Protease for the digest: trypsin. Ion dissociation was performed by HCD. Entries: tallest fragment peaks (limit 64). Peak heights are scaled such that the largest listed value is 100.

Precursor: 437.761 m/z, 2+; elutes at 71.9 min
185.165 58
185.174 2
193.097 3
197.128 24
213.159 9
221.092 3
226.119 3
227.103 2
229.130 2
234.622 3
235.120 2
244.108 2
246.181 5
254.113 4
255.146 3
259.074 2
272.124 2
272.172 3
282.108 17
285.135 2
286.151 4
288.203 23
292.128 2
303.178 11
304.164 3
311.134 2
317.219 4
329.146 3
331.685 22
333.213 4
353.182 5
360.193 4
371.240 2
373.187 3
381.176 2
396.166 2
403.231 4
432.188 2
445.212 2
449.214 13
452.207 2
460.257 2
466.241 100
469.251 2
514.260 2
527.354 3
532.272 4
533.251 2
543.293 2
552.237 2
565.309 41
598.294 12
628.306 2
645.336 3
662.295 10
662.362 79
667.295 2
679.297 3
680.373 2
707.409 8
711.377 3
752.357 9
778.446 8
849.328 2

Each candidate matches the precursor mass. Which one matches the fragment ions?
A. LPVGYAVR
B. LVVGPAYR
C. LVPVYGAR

C fits best.

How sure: 0.99
Assignments:
* 303.18 = y3 +GAR
* 466.24 = y4 +Y
* 565.31 = y5 +V
* 662.36 = y6 +P
* 331.69 = y6++
* 213.16 = b2 +LV
* 229.13 = y2-NH3
* 286.15 = y3-NH3
* 449.21 = y4-NH3
* 645.34 = y6-NH3
* 185.17 = a2
* 193.10 = int YG-CO
* 197.13 = int VP
* 221.09 = int YG
* 292.13 = int YGA
* 360.19 = int PVY